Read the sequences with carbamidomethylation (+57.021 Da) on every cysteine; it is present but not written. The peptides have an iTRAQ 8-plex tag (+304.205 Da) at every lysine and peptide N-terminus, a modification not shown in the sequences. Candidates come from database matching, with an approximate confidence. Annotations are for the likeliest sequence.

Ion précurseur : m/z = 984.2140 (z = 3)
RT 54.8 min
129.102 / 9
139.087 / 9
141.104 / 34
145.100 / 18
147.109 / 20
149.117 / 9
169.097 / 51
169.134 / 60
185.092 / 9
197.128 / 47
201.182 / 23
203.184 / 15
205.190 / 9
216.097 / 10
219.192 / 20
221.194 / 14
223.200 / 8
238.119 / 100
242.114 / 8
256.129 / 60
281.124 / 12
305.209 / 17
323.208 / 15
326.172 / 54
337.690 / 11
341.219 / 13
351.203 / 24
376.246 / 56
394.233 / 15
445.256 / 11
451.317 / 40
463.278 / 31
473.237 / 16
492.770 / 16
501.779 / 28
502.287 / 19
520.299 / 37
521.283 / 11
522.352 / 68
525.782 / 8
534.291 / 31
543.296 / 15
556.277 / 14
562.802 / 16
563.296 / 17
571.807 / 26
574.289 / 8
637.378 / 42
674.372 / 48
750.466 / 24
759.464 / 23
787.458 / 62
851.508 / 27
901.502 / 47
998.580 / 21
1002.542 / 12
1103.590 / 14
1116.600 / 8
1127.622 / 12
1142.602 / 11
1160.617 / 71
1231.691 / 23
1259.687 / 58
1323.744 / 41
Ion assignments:
y1 +K 451.317
y2 +A 522.352
y3 +D 637.378
y4 +I 750.466
y5 +T 851.508
y6 +F 998.580
y7 +E 1127.622
y9 +PV 1323.744
b1 +A 376.246
b2 +S 463.278
b3 +G 520.299
b5 +PG 674.372
b6 +L 787.458
b7 +N 901.502
b8 +T 1002.542
b9 +T 1103.590
b10 +G 1160.617
b11 +V 1259.687
b3-18 502.287
b10-18 1142.602
a6 759.464
a11 1231.691
int. PA 169.097
int. VP-28 169.134
int. VP 197.128
int. NT 216.097
int. PAS-18 238.119
int. SGP 242.114
int. PAS 256.129
int. PVE 326.172
int. PVEF 473.237
int. PVEFT 574.289
intact tag 305.209
Shortlist:
1) ASGPGLNTTGVPASLPVEFTIDAK, probability 99%
Mods: only the fixed ones | Calculated mass: 2949.6273 Da | Precursor mass error: -2.4 ppm | Matched intensity: 71% | Precursor neutral mass: 2949.620 Da

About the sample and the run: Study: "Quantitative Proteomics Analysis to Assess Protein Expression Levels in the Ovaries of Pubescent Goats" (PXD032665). Taxonomy: Capra hircus. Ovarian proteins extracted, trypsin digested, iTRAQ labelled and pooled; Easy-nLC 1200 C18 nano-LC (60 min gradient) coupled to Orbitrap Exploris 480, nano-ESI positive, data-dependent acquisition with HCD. Experimental condition: strain: Anhui white goat; material: ovary; itraq mix: prepubertal and pubertal ovaries. The protease used was trypsin.